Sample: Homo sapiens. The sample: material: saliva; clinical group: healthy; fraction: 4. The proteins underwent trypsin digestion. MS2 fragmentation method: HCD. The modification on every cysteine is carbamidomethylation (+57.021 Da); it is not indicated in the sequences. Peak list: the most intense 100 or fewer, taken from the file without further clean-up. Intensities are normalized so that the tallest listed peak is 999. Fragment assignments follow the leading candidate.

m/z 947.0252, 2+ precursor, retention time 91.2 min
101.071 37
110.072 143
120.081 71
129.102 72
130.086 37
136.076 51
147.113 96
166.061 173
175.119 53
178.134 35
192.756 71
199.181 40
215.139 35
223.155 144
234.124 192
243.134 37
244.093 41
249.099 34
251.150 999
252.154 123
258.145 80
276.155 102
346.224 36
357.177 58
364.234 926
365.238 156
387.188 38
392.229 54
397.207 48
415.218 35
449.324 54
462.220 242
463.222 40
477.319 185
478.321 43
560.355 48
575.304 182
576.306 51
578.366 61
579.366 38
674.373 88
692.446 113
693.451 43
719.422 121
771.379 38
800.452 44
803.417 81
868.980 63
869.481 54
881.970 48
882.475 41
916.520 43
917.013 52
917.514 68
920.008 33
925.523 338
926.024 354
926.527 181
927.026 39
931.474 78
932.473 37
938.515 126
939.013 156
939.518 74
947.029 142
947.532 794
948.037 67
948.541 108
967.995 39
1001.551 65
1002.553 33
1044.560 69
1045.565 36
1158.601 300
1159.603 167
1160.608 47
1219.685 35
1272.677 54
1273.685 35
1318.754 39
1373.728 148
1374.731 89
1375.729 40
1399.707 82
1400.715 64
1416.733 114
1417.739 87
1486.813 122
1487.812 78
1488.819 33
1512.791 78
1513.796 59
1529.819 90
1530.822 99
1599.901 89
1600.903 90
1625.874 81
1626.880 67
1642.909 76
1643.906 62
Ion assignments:
immonium Q: 101.071
immonium H: 110.072
y1-H2O: 129.102
y1-NH3: 130.086
y1: 147.113
IT internal: 215.139
a2: 223.155
b2: 251.150
b2 isotope: 252.154
y2-H2O: 258.145
y2: 276.155
b3-H2O: 346.224
QEV internal: 357.177
b3: 364.234
b3 isotope: 365.238
y3-H2O: 387.188
a4: 449.324
y4: 462.220
y4 isotope: 463.222
b4: 477.319
b4 isotope: 478.321
b5-H2O: 560.355
y5: 575.304
y5 isotope: 576.306
b5: 578.366
b5 isotope: 579.366
y6: 674.373
b14-H2O++: 800.452
y7: 803.417
y15-NH3++: 881.970
y15-NH3++ isotope: 882.475
y8: 931.474
y8 isotope: 932.473
p-NH3++: 938.515
p-NH3++ isotope: 939.013
p-NH3++ 2nd isotope: 939.518
p++: 947.029
y9: 1044.560
y9 isotope: 1045.565
y10: 1158.601
y10 isotope: 1159.603
y10 2nd isotope: 1160.608
b10: 1219.685
b11: 1318.754
y12-NH3: 1399.707
y12-NH3 isotope: 1400.715
y12: 1416.733
y12 isotope: 1417.739
y13-NH3: 1512.791
y13-NH3 isotope: 1513.796
y13: 1529.819
y13 isotope: 1530.822
b14-H2O: 1599.901
b14-H2O isotope: 1600.903
y14-NH3: 1625.874
y14-NH3 isotope: 1626.880
y14: 1642.909
y14 isotope: 1643.906
Match: LHLITR(cit)NLQEVLGEEK [65%] or LHLITRN(deam)LQEVLGEEK [30%]
Too few site-determining ions to place the modification firmly.
From protein: Tyrosine--tRNA ligase, cytoplasmic (YARS1, P54577) | Location: 11-26 | Species: Homo sapiens | Neutral mass: 1892.036 Da